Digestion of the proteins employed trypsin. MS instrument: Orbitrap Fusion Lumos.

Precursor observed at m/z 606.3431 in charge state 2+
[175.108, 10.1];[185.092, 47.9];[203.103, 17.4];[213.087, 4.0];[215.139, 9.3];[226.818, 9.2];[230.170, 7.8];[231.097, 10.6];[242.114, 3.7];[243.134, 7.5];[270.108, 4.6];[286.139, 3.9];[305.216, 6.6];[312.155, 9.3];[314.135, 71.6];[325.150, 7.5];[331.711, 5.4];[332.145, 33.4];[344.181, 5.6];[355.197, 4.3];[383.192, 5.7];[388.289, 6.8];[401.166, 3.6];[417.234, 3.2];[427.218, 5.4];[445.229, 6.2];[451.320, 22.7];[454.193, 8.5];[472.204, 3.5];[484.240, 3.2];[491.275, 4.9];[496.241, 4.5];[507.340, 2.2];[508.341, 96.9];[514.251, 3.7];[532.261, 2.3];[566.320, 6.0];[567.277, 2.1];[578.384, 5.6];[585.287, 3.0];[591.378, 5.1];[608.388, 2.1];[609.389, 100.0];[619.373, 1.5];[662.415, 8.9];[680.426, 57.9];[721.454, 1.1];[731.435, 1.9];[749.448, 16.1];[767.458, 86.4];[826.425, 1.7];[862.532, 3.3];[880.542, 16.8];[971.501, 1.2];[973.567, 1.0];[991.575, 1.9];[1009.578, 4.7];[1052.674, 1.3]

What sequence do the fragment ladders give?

The precursor is at m/z 606.3431, its charge is 2+, and its neutral mass is 1210.672 Da.

y series read C-terminus first; origin at water plus a proton (19.018):
y1 451.320: +432.302 = K(+304.21)
y2 508.341: +57.021 = G
y3 609.389: +101.048 = T
y4 680.426: +71.037 = A
y5 767.458: +87.032 = S
y6 880.542: +113.084 = L/I
y7 1009.578: +129.036 = E
From the final y ion to the full peptide (MH+): 202.10 = a gap consistent with T + T

From a start of one proton (1.007), the b ions read from the N-terminal end:
b2 203.103: +202.096 = perhaps A + M, or C + V, or T + T (order unknown)
b3 332.145: +129.042 = E
b4 445.229: +113.084 = L/I
b5 532.261: +87.032 = S

The steps fix <202.096>ELSATGK[TMTpro], where a mass stands for residues that they leave open. L is written for L/I.

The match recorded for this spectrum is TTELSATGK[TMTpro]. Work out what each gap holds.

TT weighs 202.095, for the gap of 202.096.
The whole peptide comes to 1210.673 Da, against 1210.672 measured.

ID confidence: 0.99
Ions assigned: 609.389 = y3; 508.341 = y2; 767.458 = y5; 314.135 = b3-H2O; 680.426 = y4; 185.092 = b2-H2O; 332.145 = b3; 451.320 = y1; 203.103 = b2; 880.542 = y6; 749.448 = y5-H2O; 231.097 = TE internal; 175.108 = a2; 215.139 = EL-CO internal; 662.415 = y4-H2O; 243.134 = EL internal; 305.216 = whole tag; 445.229 = b4; 344.181 = TEL internal; 331.711 = y4-H2O^2+; 427.218 = b4-H2O; 591.378 = y3-H2O; 1009.578 = y7; 213.087 = TE-H2O internal; 514.251 = b5-H2O; 862.532 = y6-H2O; 417.234 = a4; 585.287 = b6-H2O; 532.261 = b5; 991.575 = y7-H2O